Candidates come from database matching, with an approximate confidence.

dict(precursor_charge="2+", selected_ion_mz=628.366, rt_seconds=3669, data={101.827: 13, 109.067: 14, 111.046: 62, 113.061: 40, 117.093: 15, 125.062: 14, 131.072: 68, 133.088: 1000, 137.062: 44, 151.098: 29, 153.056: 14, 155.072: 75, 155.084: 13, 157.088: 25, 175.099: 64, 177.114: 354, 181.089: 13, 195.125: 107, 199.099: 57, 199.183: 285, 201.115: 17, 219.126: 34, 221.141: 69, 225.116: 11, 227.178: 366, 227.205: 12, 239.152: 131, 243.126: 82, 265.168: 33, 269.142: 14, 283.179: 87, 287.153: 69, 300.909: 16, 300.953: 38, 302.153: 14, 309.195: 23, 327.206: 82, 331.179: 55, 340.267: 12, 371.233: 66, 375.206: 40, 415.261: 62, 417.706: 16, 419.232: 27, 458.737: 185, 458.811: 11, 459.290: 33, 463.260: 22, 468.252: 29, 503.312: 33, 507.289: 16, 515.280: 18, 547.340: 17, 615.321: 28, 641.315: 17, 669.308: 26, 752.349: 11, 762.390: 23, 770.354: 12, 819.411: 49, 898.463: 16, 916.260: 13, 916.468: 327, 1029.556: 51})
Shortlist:
1. LIIPGFFGYTK | high, 99%
Elemental formula: C64H94N12O14 | Theoretical neutral mass: 1254.7012 Da | Backbone bonds with an ion: 6 of 10 | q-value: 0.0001 | Precursor neutral mass: 1254.717 Da | Stretches of unproven order: G8-K11
Fragment ions: b2 = 227.178; y8 = 916.468; a2 = 199.183; y8^2+ = 458.737; y9 = 1029.556; y7 = 819.411; y4 = 468.252; y5 = 615.321; internal PGFFGY = 669.308; y6 = 762.390; y9^2+ = 515.280; y8-H2O = 898.463; internal PGF = 302.153; b3 = 340.267

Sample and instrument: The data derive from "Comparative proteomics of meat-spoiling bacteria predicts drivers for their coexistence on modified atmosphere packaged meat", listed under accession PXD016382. Recorded for this sample: material: bacterial cells; medium: meat simulation medium; time: exponential growth phase. Proteins were proteolysed with trypsin. Data were collected with HCD fragmentation on Q Exactive HF-X.